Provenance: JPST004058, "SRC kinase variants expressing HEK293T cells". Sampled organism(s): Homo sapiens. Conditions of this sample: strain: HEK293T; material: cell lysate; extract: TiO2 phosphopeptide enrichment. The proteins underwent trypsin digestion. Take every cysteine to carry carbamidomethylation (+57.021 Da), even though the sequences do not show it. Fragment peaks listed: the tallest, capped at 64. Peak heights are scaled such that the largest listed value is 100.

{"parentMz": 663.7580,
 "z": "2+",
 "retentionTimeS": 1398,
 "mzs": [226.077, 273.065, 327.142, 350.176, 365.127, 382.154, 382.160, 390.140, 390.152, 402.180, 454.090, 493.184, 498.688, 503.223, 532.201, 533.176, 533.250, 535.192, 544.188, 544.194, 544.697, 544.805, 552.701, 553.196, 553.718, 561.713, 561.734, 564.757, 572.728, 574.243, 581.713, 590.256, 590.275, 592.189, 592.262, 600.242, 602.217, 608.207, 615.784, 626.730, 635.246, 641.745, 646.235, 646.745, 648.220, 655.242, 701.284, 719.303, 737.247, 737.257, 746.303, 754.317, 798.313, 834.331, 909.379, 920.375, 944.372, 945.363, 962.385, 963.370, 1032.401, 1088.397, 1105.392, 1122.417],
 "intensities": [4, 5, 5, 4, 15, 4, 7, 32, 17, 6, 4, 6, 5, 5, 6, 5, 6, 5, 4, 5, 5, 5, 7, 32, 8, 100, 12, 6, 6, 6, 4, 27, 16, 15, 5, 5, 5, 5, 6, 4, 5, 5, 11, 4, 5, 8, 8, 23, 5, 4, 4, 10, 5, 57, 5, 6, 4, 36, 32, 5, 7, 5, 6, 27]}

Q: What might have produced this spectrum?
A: GFCQDESIY[+79.9663]K
Probability: 0.99

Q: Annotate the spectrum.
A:
b3	365.127
y2	390.140
b4	493.184
y3	503.223
y8-H2O++	552.701
y8-NH3++	553.196
y8++	561.713
y4	590.256
b5	608.207
y9-NH3++	626.730
y9++	635.246
p-NH3++	655.242
y5-H2O	701.284
y5	719.303
b6	737.257
y6	834.331
y7-H2O	944.372
y7-NH3	945.363
y7	962.385
y8-NH3	1105.392
y8	1122.417

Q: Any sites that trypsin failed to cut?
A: It has none.

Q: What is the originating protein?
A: DNA topoisomerase 2-binding protein 1 (TOPBP1, Q92547), residues 274 to 283.

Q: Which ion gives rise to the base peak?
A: m/z: 561.713 | Ion: y8++ | Description: the last 8 residues (CQDESIYK), charge 2+